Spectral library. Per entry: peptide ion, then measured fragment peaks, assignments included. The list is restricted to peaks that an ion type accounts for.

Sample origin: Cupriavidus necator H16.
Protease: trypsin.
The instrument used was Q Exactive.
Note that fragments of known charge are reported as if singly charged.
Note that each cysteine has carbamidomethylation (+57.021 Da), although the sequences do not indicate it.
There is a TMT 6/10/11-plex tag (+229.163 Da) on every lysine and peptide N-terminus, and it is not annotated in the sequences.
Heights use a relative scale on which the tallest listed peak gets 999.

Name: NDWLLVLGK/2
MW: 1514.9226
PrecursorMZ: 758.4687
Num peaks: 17
159.093 89 imm(W)
230.172 727 intact tag
316.219 51 a1
344.215 112 b1
376.277 206 y1
433.299 269 y2
459.242 560 b2
546.383 293 y3
617.325 51 a3
645.322 235 b3
645.451 192 y4
871.490 307 b5
871.618 95 y6
970.558 214 b6
1057.700 119 y7
1083.643 70 b7
1515.934 999 precursor
Chance of being right: 99%